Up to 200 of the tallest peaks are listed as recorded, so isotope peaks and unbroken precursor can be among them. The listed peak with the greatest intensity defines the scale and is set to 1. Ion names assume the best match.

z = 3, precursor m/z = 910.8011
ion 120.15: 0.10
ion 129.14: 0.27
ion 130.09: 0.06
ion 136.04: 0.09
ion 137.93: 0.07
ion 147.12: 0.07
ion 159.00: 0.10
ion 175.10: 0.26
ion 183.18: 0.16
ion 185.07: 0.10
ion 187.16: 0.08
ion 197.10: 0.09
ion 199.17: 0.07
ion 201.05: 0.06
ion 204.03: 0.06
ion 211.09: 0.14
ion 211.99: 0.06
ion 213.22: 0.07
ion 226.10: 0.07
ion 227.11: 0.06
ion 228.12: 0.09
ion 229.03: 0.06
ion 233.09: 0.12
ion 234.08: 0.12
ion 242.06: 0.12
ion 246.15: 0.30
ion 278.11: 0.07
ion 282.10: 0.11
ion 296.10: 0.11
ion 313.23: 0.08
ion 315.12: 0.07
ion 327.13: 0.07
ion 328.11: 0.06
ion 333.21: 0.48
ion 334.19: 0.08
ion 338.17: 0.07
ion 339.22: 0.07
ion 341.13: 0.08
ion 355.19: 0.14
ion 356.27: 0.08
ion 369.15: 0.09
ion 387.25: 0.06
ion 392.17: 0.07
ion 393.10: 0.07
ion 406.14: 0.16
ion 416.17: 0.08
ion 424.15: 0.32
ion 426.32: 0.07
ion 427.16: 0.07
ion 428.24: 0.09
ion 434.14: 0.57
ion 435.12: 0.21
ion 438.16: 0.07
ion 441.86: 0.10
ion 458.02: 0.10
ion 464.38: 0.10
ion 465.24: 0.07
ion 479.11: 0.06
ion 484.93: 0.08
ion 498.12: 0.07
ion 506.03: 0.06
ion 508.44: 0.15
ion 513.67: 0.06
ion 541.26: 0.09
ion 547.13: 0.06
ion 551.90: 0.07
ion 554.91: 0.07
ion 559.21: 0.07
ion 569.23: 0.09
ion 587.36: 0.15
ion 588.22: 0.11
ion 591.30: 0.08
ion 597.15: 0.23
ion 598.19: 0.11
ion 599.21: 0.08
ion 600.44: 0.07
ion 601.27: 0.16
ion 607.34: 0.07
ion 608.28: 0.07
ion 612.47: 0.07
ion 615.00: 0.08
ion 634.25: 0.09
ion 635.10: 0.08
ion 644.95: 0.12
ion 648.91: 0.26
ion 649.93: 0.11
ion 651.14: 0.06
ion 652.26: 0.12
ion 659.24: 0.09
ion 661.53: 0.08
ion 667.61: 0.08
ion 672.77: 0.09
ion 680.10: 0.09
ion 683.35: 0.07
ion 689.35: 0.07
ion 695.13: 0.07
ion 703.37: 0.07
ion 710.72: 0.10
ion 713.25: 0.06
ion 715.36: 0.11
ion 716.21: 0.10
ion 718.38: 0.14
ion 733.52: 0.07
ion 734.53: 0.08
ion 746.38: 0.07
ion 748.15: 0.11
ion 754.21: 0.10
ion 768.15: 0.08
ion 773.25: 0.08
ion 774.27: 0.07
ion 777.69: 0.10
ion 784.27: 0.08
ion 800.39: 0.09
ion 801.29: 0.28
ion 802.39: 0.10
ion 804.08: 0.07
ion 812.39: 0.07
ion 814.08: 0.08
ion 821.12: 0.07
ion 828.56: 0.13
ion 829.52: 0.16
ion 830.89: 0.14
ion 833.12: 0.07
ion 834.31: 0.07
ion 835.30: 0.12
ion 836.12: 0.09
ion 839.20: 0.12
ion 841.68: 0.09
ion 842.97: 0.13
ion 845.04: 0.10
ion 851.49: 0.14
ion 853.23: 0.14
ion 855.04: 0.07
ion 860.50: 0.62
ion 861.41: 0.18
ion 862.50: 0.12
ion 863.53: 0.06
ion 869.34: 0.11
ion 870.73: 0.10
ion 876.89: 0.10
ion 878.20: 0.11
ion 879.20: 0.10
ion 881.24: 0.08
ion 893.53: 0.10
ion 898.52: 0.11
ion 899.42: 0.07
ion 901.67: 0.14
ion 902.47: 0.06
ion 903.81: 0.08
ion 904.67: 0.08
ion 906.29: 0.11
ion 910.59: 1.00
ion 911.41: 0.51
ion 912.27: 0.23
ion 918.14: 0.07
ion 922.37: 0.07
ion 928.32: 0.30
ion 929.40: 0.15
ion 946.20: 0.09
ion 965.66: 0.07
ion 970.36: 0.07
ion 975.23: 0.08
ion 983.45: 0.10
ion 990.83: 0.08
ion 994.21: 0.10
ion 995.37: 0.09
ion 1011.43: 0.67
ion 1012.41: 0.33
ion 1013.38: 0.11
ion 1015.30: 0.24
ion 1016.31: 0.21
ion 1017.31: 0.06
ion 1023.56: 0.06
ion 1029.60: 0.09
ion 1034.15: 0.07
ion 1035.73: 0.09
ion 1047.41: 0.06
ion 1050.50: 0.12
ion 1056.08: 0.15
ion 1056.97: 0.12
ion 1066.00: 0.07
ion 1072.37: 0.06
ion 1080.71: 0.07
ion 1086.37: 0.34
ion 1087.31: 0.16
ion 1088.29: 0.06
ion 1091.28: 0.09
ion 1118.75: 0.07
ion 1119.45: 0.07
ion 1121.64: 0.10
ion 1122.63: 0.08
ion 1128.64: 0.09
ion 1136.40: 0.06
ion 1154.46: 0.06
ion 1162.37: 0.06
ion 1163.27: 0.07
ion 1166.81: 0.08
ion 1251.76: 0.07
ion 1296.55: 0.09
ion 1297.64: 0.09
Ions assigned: 175.10 y1, 601.27 y5, 928.32 y8, 1015.30 y9, 1086.37 y10, 1296.55 y12, 648.91 y12^2, 860.50 y16^2, 965.66 y18^2, 315.12 b3, 428.24 b4, 801.29 b7, 1011.43 b9, 802.39 b7 M+1, 929.40 y8 M+1, 1012.41 b9 M+1, 1087.31 y10 M+1, 1297.64 y12 M+1
Best candidate: KDAIC[+57.0215]NVPLPPTQPLASPDDQVAQR
Certainty: very strong, 99%
Modifications: carbamidomethylation on C5
Precursor error: +0.3 ppm
Matched intensity: 18%
Backbone bonds with an ion: 10 of 24
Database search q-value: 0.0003
Order not shown by the fragments: K1-A3, C5-V7, P8-L9, P10-Q13, P14-L15, P18-D20, Q21-Q24

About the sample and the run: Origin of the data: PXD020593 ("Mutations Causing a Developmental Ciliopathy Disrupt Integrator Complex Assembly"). Species in the dataset: Drosophila melanogaster and Homo sapiens. Recorded for this sample: strain: S2. Peptides were generated by digestion with trypsin. The instrument was Orbitrap Fusion. Fragment masses are of low resolution, good to about 0.5 m/z.